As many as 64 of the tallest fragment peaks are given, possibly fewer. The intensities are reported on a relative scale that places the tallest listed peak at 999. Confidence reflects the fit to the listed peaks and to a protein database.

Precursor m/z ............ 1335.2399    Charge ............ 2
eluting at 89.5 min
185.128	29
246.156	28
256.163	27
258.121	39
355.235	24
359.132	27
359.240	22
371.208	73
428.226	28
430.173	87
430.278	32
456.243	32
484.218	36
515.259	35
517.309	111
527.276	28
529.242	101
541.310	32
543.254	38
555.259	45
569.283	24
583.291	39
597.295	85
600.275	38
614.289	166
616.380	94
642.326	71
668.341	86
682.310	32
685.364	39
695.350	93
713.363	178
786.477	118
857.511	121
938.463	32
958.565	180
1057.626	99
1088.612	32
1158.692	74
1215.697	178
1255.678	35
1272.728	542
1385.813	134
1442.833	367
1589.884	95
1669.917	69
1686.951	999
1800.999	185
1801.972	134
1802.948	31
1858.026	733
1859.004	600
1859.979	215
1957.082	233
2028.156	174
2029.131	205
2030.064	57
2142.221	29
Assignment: VGDWALAVGNPFGLGGTVTAGIVSALAR (confidence 90%)
PTMs: none | Monoisotopic mass: 2668.4337 Da | Precursor error: +11.8 ppm | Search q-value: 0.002 | Precursor neutral mass: 2668.465 Da | Order taken from the database: V1-A5, G21-I22, A27-R28
Annotation:
185.128	29 (int(AL))
246.156	28 (y2)
256.163	27 (int(ALA))
258.121	39 (?)
355.235	24 (int(ALAV))
359.132	27 (int(GDW))
359.240	22 (y3)
371.208	73 (int(WAL))
428.226	28 (?)
430.173	87 (int(GDWA))
430.278	32 (y4)
456.243	32 (?)
484.218	36 (?)
515.259	35 (?)
517.309	111 (y5)
527.276	28 (?)
529.242	101 (b5)
541.310	32 (?)
543.254	38 (?)
555.259	45 (?)
569.283	24 (?)
583.291	39 (?)
597.295	85 (?)
600.275	38 (?)
614.289	166 (?)
616.380	94 (y6)
642.326	71 (b6)
668.341	86 (?)
682.310	32 (?)
685.364	39 (a7)
695.350	93 (b7-H2O)
713.363	178 (b7)
786.477	118 (y8)
857.511	121 (y9)
938.463	32 (?)
958.565	180 (y10)
1057.626	99 (y11)
1088.612	32 (?)
1158.692	74 (y12)
1215.697	178 (y13)
1255.678	35 (?)
1272.728	542 (y14)
1385.813	134 (y15)
1442.833	367 (y16)
1589.884	95 (y17)
1669.917	69 (y18-NH3)
1686.951	999 (y18)
1800.999	185 (y19)
1801.972	134 (?)
1802.948	31 (?)
1858.026	733 (y20)
1859.004	600 (?)
1859.979	215 (?)
1957.082	233 (y21)
2028.156	174 (?)
2029.131	205 (?)
2030.064	57 (?)
2142.221	29 (?)

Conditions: Species of origin: Hyphomicrobium sp. MC8b. Experimental condition: strain: MC8b; material: cells; medium: mineral minimal medium; time: exponential phase; genome: PRJEB40967. Proteins were digested with trypsin. The mass spectrometer used for acquisition was Q Exactive HF.